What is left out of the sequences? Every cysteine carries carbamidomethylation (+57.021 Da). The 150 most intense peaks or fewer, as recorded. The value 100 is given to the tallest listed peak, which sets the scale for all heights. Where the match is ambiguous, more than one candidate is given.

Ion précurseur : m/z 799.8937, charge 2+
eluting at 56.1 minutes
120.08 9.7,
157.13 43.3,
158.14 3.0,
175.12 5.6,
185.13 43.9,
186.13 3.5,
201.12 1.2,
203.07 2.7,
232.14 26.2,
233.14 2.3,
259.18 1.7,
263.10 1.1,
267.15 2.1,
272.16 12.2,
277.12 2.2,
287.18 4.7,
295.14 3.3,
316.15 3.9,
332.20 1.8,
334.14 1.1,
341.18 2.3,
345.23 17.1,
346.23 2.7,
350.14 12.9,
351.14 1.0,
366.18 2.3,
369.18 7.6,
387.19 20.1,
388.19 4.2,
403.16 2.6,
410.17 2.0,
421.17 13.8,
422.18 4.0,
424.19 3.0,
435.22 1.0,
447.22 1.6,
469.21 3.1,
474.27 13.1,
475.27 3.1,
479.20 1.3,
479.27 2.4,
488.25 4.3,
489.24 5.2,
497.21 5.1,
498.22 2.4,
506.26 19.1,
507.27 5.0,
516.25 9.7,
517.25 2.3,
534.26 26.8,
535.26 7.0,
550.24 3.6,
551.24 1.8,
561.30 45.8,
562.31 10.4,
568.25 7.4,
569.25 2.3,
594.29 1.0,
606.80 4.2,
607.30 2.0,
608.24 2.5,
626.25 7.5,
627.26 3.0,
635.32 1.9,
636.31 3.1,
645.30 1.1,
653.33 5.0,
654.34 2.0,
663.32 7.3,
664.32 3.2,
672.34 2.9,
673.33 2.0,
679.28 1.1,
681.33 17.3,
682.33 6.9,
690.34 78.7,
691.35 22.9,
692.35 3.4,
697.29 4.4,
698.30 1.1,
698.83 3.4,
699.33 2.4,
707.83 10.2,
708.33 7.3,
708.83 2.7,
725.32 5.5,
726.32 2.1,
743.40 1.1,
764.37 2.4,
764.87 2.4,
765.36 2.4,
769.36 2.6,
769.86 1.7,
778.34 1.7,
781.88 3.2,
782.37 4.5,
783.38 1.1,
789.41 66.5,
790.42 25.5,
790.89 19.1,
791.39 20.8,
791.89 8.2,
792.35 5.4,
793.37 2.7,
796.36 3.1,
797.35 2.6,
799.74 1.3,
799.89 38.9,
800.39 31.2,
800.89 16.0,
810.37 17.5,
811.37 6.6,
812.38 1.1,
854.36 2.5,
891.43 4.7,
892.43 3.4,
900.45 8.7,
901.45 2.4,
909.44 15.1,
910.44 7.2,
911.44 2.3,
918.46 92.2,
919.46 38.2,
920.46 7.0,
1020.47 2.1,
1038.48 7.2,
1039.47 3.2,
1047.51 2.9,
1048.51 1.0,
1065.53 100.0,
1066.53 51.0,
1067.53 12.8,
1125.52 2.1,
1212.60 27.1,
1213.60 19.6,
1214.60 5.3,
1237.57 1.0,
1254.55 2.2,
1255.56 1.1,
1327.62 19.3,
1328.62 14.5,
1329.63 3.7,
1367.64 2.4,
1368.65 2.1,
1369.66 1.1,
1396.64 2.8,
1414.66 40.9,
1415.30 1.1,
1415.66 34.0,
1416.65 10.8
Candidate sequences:
1. ALSDFFEVESELGR 0.99
Mods: none
Precursor mass error: +6.5 ppm
Matched intensity: 91%
Taxon: Homo sapiens
Order taken from the database: none
Explained peaks:
175.12	y1
232.14	y2
345.23	y3
474.27	y4
561.30	y5
690.34	y6
789.41	y7
918.46	y8
1065.53	y9
1212.60	y10
606.80	y10 2+
1327.62	y11
1414.66	y12
707.83	y12 2+
764.37	y13 2+
185.13	b2
272.16	b3
387.19	b4
534.26	b5
681.33	b6
810.37	b7
909.44	b8
1038.48	b9
1125.52	b10
1254.55	b11
1367.64	b12
672.34	y6-H2O
900.45	y8-H2O
1047.51	y9-H2O
1396.64	y12-H2O
698.83	y12-H2O 2+
369.18	b4-H2O
516.25	b5-H2O
663.32	b6-H2O
792.35	b7-H2O
891.43	b8-H2O
1020.47	b9-H2O
157.13	a2
506.26	a5
653.33	a6
790.89	prec-H2O 2+
799.89	prec 2+
201.12	internal LS
203.07	internal SD
263.10	internal DF
267.15	internal FF-CO
277.12	internal FE
295.14	internal FF
316.15	internal LSD
350.14	internal SDF
410.17	internal DFF
424.19	internal FFE
497.21	internal SDFF
120.08	F immonium
158.14	a2 isotope
186.13	b2 isotope
233.14	y2 isotope
346.23	y3 isotope
351.14	internal SDF isotope
388.19	b4 isotope
475.27	y4 isotope
507.27	a5 isotope
517.25	b5-H2O isotope
535.26	b5 isotope
562.31	y5 isotope
607.30	y10 2+ isotope
654.34	a6 isotope
664.32	b6-H2O isotope
682.33	b6 isotope
691.35	y6 isotope
692.35	y6 2nd isotope
699.33	y12-H2O 2+ isotope
708.33	y12 2+ isotope
708.83	y12 2+ 2nd isotope
764.87	y13 2+ isotope
790.42	y7 isotope
791.39	prec-H2O 2+ isotope
791.89	prec-H2O 2+ 2nd isotope
793.37	b7-H2O isotope
800.39	prec 2+ isotope
800.89	prec 2+ 2nd isotope
811.37	b7 isotope
812.38	b7 2nd isotope
892.43	b8-H2O isotope
901.45	y8-H2O isotope
910.44	b8 isotope
911.44	b8 2nd isotope
919.46	y8 isotope
920.46	y8 2nd isotope
1048.51	y9-H2O isotope
1066.53	y9 isotope
1067.53	y9 2nd isotope
1213.60	y10 isotope
1214.60	y10 2nd isotope
1255.56	b11 isotope
1328.62	y11 isotope
1329.63	y11 2nd isotope
1368.65	b12 isotope
1369.66	b12 2nd isotope
1415.66	y12 isotope
1416.65	y12 2nd isotope

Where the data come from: Organism of origin: Homo sapiens. Fragmented by HCD.